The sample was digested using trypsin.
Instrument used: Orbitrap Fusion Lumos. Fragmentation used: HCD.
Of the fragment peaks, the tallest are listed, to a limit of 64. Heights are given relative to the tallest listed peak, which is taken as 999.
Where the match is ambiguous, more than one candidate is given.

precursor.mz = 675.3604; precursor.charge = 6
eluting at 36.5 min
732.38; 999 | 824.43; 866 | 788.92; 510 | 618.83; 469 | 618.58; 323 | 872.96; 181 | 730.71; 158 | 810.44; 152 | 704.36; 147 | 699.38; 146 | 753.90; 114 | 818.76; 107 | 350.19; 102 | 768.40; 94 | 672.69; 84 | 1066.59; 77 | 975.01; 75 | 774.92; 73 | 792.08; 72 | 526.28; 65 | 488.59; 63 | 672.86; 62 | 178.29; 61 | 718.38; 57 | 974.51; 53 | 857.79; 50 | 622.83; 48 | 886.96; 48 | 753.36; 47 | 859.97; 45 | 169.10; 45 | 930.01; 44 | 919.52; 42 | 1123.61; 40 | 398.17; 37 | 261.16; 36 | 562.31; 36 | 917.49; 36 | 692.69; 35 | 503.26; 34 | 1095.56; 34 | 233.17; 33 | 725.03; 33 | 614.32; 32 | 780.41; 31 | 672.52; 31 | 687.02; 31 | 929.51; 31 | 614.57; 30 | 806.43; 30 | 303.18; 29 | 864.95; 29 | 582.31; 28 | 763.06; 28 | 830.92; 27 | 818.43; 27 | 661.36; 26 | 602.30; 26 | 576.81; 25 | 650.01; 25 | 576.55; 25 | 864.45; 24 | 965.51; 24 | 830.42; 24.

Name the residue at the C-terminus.
Arginine (R)

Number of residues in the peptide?
Length: 36 residues.

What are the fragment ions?
internal PA 169.10; a2 233.17; b2 261.16; y2 303.18; y6 2+ 350.19; internal GPEN 398.17; b13 3+ 488.59; y4 503.26; b14 3+ 526.28; b10 2+ 562.31; b16 3+ 582.31; y11-NH3 2+ 614.32; y11 2+ 622.83; y17 3+ 650.01; precursor-NH3 6+ 672.52; precursor-NH3 6+ 13C 672.69; precursor-NH3 6+ 13C2 672.86; y18 3+ 692.69; y6 699.38; y12 2+ 704.36; y19 3+ 730.71; b13 2+ 732.38; y13 2+ 753.90; y20 3+ 768.40; b14-NH3 2+ 780.41; b14 2+ 788.92; y21 3+ 792.08; b7 806.43; y14 2+ 810.44; y22 3+ 824.43; y15 2+ 859.97; b16-NH3 2+ 864.45; b16-NH3 2+ 13C 864.95; b16 2+ 872.96; y16 2+ 917.49; b8 919.52; b17 2+ 929.51; b17 2+ 13C 930.01; y17-H2O 2+ 965.51; y17 2+ 974.51; y17 2+ 13C 975.01; b9 1066.59; y19 2+ 1095.56; b10 1123.61

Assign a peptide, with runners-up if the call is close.
LFLTHGHLFGPENLPALNQNDVLVYGHTHLPVAEQR
ID confidence: secure

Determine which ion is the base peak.
The peak at m/z 732.38 is the ion b13 2+, which here means the first 13 residues (LFLTHGHLFGPEN), charge 2+.

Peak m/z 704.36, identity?
What appears at m/z 704.36 is y12 2+, namely the last 12 residues (YGHTHLPVAEQR), charge 2+.

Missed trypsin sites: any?
No.

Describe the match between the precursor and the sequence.
Taking 675.3559 as the calculated m/z, the error equals +6.7 ppm.